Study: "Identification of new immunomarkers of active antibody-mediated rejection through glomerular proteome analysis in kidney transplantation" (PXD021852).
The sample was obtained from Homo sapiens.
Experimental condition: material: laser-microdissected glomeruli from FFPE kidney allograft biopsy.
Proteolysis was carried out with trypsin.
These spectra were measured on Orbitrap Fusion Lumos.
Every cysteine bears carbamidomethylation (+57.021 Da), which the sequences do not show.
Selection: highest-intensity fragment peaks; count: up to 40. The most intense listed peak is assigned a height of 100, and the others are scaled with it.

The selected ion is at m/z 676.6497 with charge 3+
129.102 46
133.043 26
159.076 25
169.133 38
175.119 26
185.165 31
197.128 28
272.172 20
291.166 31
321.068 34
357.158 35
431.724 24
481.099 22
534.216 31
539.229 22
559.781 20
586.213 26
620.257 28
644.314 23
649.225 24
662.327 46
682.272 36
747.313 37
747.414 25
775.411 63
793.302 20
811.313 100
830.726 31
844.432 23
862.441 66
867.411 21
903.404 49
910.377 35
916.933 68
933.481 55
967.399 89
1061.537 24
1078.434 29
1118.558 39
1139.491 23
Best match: ASRPYSISAQGVEEM(ox)DSGK (confidence 0.99)
Mods: oxidation on M15 | Intensity explained: 64% | Cleavages seen: 10 of 18 | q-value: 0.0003 | Protein: Ferroxidase HEPHL1 (HEPHL1, Q6MZM0) | Precursor neutral mass: 2026.927 Da | Residues the ladder does not order: A1-S2, R3-S6, E14-D16, S17-K19
Assigned peaks:
129.102 46 y1-H2O
133.043 26 unknown
159.076 25 b2
169.133 38 unknown
175.119 26 unknown
185.165 31 unknown
197.128 28 unknown
272.172 20 unknown
291.166 31 y3
321.068 34 unknown
357.158 35 unknown
431.724 24 b8²⁺
481.099 22 unknown
534.216 31 unknown
539.229 22 y10-H2O²⁺
559.781 20 b11²⁺
586.213 26 unknown
620.257 28 unknown
644.314 23 b6-H2O
649.225 24 unknown
662.327 46 b6
682.272 36 y6
747.313 37 y7-CH4SO
747.414 25 a7
775.411 63 b7
793.302 20 y7-H2O
811.313 100 y7
830.726 31 unknown
844.432 23 b8-H2O
862.441 66 b8
867.411 21 unknown
903.404 49 y9-CH4SO
910.377 35 y8
916.933 68 unknown
933.481 55 b9
967.399 89 y9
1061.537 24 b10
1078.434 29 y10-NH3
1118.558 39 b11
1139.491 23 unknown